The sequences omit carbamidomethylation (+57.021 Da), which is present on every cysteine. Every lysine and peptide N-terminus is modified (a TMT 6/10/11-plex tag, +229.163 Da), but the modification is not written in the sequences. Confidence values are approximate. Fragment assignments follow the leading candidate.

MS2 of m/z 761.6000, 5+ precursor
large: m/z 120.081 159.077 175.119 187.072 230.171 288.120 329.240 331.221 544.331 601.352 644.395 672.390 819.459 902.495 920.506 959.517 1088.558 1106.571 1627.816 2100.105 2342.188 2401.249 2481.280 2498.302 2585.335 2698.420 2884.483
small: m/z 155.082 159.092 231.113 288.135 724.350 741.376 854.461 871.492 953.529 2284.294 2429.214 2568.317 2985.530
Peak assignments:
y(1)	175.119
y(2)	331.221
y(6)	741.376
y(7)	854.461
y(8)	953.529
y(14)	1627.816
y(16)	2100.105
y(19)	2401.249
y(20)	2498.302
y(21)	2585.335
y(22)	2698.420
y(24)	2884.483
y(25)	2985.530
b(1)	329.240
b(3)	544.331
b(4)	601.352
b(5)	672.390
b(6)	819.459
b(7)	920.506
b(9)	1106.571
y(6)-NH3	724.350
y(20)-NH3	2481.280
y(21)-NH3	2568.317
b(7)-H2O	902.495
b(8)-H2O	959.517
b(9)-H2O	1088.558
a(5)	644.395
int PG	155.082
int TG	159.077
int GE	187.072
int TGE	288.120
int TW	288.135
int PGMIKD	871.492
imm F	120.081
imm W	159.092
intact tag	230.171
ID: VTNGAFTGEISPGMIKDCGATWVVLGHSERR
Probability correct: 0.99
Modified residues: only the fixed ones
Error: -0.4 ppm
Explained intensity: 95%
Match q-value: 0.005
Measured neutral mass: 3802.964 Da
Order taken from the database: T2-N3, G8-E9, G13-I15, K16-D17, C18-V23, G26-E29

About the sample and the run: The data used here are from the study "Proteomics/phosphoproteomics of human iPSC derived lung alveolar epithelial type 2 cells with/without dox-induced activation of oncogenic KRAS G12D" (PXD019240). Species: Homo sapiens. Conditions of this sample: strain: iPSC line with NKX2-1 GFP and SFTPC tdTomato reporters; material: iPSC-derived alveolar epithelial type 2 cells; genotype: doxycycline-inducible KRAS G12D in AAVS1; extract: whole proteome; tmt mix: doxycycline vs vehicle. The peptides result from digestion with trypsin. The peptides were measured on Q Exactive HF-X. Charge deconvolution was applied to those fragments whose charge was readable.